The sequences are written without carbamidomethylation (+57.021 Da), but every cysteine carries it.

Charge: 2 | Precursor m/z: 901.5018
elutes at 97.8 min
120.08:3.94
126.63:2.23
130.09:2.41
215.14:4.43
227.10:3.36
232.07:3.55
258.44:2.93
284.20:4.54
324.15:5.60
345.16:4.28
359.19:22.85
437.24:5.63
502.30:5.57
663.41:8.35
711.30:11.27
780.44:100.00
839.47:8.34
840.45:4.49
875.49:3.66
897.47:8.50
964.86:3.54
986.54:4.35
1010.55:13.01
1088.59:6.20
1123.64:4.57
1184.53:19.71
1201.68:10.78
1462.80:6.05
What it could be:
- EIPPELILPDNVLPDK, 0.90
Modifications: none | Calculated monoisotopic mass: 1800.9873 Da | From protein: Gamma carbonic anhydrase 1 (KIW84_060181, A0A9D4W0N5) | Protein positions: 251-266 | Taxon: Pisum sativum
Matched peaks:
120.08:3.94 (unknown)
126.63:2.23 (unknown)
130.09:2.41 (y1-NH3)
215.14:4.43 (a2)
227.10:3.36 (internal PE)
232.07:3.55 (unknown)
258.44:2.93 (unknown)
284.20:4.54 (unknown)
324.15:5.60 (internal PPE)
345.16:4.28 (unknown)
359.19:22.85 (y3)
437.24:5.63 (b4)
502.30:5.57 (unknown)
663.41:8.35 (unknown)
711.30:11.27 (unknown)
780.44:100.00 (y14²⁺)
839.47:8.34 (unknown)
840.45:4.49 (unknown)
875.49:3.66 (unknown)
897.47:8.50 (y8)
964.86:3.54 (unknown)
986.54:4.35 (unknown)
1010.55:13.01 (y9)
1088.59:6.20 (unknown)
1123.64:4.57 (y10)
1184.53:19.71 (unknown)
1201.68:10.78 (unknown)
1462.80:6.05 (y13)

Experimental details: The sample was prepared from Lathyrus oleraceus. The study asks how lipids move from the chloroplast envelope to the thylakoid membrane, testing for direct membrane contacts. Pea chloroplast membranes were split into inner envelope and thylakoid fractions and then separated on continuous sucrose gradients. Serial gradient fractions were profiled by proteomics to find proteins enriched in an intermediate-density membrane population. The digestion used trypsin. The instrument was Orbitrap Eclipse.